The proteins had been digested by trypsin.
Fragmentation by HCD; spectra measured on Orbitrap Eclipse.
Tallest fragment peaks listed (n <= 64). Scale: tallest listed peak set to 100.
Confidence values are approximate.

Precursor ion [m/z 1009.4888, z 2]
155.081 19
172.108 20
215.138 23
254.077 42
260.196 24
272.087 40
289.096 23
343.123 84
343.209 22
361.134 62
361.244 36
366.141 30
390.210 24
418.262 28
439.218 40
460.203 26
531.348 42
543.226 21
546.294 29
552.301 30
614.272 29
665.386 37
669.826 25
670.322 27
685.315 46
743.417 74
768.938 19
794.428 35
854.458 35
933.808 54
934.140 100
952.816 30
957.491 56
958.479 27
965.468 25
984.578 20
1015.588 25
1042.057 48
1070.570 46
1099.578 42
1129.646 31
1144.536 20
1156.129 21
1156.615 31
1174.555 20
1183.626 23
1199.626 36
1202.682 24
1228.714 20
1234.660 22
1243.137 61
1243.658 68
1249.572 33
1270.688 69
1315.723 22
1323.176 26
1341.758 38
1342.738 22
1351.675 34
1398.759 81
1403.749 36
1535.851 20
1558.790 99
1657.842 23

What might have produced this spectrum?
DSSAVC(cam)QSLLYELLYEK (secure)

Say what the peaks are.
1558.790,y12
343.123,b4-H2O
1398.759,y11
1270.688,y10
361.134,b4
957.491,y7
1070.570,y8
439.218,y3
272.087,b3-H2O
665.386,y5
794.428,y6
552.301,y4
460.203,b5
1657.842,y13